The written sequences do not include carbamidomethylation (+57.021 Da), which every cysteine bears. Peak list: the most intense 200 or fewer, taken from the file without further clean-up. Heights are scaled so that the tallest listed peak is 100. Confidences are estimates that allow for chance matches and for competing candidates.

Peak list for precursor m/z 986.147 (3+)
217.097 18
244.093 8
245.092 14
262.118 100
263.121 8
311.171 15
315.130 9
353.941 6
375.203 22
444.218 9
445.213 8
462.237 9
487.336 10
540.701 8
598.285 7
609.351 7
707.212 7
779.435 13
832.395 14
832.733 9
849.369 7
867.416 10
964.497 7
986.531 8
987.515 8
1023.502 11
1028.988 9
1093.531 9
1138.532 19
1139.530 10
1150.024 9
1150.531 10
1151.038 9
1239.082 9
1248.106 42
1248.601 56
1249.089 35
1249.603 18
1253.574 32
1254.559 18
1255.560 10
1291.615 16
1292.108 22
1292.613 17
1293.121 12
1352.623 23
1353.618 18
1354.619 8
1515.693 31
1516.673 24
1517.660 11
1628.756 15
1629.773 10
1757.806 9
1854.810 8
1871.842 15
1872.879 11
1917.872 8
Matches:
- FNLSPVNEALNELYVDDEDYEALRK: 99%
Modifications: none | Elemental formula: C131H198N32O46 | Explained intensity: 70% | Taxon: Craspedostauros australis | Measured neutral mass: 2955.419 Da
What each peak is:
  244.093 NE internal
  245.092 b2-NH3
  262.118 b2
  263.121 b2 isotope
  311.171 PVN internal
  315.130 NEA internal
  375.203 b3
  444.218 b4-H2O
  445.213 b4-NH3
  462.237 b4
  487.336 y4
  779.435 y6
  1023.502 y8
  1138.532 y9
  1139.530 y9 isotope
  1150.024 y19 2+
  1150.531 y19 2+ isotope
  1151.038 y19 2+ 2nd isotope
  1239.082 y21-H2O 2+
  1248.106 y21 2+
  1248.601 y21 2+ isotope
  1253.574 y10
  1291.615 y22 2+
  1292.108 y22 2+ isotope
  1292.613 y22 2+ 2nd isotope
  1293.121 y22 2+ 3rd isotope
  1352.623 y11
  1353.618 y11 isotope
  1354.619 y11 2nd isotope
  1515.693 y12
  1628.756 y13
  1629.773 y13 isotope
  1757.806 y14
  1854.810 y15-NH3
  1871.842 y15

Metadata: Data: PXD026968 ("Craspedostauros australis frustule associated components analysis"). organism=Craspedostauros australis. Conditions of this sample: material: frustule (cell wall) extract. Enzyme used for proteolysis: trypsin. Data acquired on Q Exactive HF.